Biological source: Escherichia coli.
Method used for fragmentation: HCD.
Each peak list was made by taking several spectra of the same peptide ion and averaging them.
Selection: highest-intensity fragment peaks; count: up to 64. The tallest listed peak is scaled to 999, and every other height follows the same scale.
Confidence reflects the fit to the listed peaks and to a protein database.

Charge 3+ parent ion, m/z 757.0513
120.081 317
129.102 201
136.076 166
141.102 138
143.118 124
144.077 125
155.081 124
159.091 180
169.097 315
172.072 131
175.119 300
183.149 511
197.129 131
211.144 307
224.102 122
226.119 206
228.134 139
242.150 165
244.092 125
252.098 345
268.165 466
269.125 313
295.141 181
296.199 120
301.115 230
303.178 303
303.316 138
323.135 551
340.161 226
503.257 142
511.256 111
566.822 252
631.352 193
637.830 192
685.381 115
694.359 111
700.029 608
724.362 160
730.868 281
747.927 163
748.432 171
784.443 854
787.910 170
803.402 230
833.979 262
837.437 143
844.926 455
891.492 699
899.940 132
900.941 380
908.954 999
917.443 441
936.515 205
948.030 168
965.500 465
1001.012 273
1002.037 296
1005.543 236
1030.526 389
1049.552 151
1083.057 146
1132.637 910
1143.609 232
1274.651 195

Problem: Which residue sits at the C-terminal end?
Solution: R (arginine).

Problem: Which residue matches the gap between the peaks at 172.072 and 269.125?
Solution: A gap of 97.053 fits proline (P), residue mass 97.053.

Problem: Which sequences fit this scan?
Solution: NGPAIQDLWMLLNGDKAEQR [confident, 99%]

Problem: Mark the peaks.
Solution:
175.119: y_1
303.178: y_2
503.257: y_4
631.352: y_5
803.402: y_7
917.443: y_8
1030.526: y_9
1143.609: y_10
1274.651: y_11
637.830: y_11++
730.868: y_12++
844.926: y_14++
908.954: y_15++
965.500: y_16++
1001.012: y_17++
700.029: y_18+++
172.072: b_2
269.125: b_3
340.161: b_4
899.940: y_15-H2O++
252.098: b_3-NH3
323.135: b_4-NH3
144.077: a_2
141.102: internal PA-CO
155.081: internal GP
169.097: internal PA
226.119: internal GPA
228.134: internal LN
242.150: internal IQ
244.092: internal QD
159.091: immonium W